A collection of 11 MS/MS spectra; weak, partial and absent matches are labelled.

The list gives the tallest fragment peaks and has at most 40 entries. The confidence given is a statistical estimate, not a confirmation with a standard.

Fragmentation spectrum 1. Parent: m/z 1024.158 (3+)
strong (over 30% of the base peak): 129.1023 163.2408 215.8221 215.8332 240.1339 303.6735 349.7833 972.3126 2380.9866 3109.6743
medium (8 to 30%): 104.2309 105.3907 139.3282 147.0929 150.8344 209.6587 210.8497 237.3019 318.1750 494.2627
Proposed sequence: not identified

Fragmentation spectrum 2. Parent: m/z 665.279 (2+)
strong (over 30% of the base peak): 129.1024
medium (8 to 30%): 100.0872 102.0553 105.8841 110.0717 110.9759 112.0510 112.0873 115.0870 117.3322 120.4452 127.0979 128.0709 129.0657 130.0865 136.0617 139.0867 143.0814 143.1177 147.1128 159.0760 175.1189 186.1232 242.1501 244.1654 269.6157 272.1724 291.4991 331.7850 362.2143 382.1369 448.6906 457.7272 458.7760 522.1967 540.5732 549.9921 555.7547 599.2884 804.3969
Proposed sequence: unassigned

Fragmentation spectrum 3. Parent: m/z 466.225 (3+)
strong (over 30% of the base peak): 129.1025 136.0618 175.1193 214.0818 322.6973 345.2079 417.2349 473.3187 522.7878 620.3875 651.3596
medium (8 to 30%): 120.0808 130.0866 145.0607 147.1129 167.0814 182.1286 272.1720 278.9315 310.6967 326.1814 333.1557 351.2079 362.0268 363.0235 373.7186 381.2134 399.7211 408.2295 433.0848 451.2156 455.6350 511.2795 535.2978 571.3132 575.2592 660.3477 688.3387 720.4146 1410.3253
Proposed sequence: unassigned

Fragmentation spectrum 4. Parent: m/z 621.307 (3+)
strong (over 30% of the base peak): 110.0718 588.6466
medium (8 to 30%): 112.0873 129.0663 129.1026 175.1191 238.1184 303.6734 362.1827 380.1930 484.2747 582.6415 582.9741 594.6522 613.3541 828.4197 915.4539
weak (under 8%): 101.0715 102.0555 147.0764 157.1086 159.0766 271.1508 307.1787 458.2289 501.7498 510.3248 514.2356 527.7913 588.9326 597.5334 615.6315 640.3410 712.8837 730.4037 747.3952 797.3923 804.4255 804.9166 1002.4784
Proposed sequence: RNS[+79.9663]SSPVSPASVPGQRR (65%) / RNSSS[+79.9663]PVSPASVPGQRR (20%) / RNSS[+79.9663]SPVSPASVPGQRR (10%)
Positional isomers that this scan does not fully resolve.
Ion assignments for the first candidate: 101.07: immonium Q, 112.09: immonium R-NH3, 157.11: y1-H2O, 175.12: y1, 271.15: b2, 307.18: y5++, 484.27: y9++, 514.24: b5-H3PO4, 527.79: y10++, 588.65: prec-H3PO4+++, 613.35: y5, 615.63: prec-NH3+++, 712.88: y14++, 747.40: y15-H3PO4++, 797.39: b8-H3PO4

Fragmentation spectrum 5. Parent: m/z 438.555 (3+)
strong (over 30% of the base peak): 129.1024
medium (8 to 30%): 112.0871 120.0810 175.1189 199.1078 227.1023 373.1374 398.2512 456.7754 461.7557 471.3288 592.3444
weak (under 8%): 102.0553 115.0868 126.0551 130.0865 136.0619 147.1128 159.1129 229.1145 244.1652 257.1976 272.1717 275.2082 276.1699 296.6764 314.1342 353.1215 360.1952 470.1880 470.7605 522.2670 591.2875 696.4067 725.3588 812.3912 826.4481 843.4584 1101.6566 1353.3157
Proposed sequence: FKPESSS[+79.9663]PVKK (85%) / FKPESS[+79.9663]SPVKK (15%)
Positional isomers that this scan does not fully resolve.
Ion assignments for the first candidate: 102.06: immonium E, 120.08: immonium F, 129.10: y1-H2O, 130.09: y1-NH3, 147.11: y1, 257.20: y2-H2O, 275.21: y2, 276.17: b2, 470.76: y9-H3PO4++, 471.33: y4, 725.36: y6, 812.39: y7, 843.46: y8-H3PO4

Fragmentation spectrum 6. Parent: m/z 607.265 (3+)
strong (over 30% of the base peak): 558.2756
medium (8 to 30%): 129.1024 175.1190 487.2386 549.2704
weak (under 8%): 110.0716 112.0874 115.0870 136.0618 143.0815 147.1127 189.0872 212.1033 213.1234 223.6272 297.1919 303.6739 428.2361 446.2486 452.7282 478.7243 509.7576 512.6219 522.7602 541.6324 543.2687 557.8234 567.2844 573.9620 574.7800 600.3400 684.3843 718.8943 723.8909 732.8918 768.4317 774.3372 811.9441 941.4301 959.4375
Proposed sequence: no reliable match

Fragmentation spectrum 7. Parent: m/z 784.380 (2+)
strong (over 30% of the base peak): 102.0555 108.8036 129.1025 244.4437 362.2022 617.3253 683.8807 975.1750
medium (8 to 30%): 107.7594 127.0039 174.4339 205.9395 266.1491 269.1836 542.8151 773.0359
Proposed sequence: unidentified

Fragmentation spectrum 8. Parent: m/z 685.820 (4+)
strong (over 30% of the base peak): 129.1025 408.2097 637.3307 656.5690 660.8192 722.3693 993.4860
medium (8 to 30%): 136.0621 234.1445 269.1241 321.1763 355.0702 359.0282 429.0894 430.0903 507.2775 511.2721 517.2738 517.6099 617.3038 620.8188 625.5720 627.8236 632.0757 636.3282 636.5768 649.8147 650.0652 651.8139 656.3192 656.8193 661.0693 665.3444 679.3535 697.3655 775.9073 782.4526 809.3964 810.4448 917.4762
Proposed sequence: none found

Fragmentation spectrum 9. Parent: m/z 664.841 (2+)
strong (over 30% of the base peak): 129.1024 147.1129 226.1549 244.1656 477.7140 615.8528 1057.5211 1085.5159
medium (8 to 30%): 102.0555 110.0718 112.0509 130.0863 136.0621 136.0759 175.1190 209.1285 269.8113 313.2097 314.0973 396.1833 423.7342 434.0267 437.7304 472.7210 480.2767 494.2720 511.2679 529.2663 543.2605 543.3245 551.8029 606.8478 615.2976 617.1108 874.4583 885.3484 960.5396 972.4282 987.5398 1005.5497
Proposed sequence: RRES[+79.9663]LSYIPK (75%) / RRESLS[+79.9663]YIPK (25%)
Positional isomers that this scan does not fully resolve.
Ion assignments for the first candidate: 102.06: immonium E, 129.10: y1-H2O, 130.09: y1-NH3, 136.08: immonium Y, 147.11: y1, 226.15: y2-H2O, 244.17: y2, 313.21: b2, 396.18: b6-H2O++, 437.73: b7-H3PO4++, 477.71: b7-H2O++, 494.27: b8-H3PO4++, 543.26: b8++, 615.85: prec-H3PO4++, 874.46: b7-H3PO4, 972.43: b7, 987.54: b8-H3PO4, 1057.52: a8, 1085.52: b8

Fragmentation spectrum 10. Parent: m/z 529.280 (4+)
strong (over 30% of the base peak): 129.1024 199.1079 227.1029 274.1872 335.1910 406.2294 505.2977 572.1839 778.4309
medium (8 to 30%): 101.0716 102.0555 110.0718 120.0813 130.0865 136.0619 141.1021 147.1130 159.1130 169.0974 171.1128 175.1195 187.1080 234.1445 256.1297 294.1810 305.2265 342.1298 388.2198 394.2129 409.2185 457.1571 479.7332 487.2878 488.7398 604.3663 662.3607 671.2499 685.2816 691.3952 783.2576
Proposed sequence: no reliable match

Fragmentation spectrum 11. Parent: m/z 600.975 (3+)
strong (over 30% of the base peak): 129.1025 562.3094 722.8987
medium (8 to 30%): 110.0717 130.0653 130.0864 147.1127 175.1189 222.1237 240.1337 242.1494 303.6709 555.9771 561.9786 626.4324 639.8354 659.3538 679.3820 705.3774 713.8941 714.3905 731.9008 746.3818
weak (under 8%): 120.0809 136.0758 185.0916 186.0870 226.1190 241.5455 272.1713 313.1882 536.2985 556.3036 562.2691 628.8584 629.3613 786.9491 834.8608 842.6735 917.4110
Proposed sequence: not identified

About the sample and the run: This one is from Homo sapiens. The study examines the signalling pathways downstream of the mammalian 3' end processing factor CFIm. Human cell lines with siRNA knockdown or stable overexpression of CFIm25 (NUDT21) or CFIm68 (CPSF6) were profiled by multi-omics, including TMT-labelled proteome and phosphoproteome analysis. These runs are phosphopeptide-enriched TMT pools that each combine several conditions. Run on Q Exactive HF.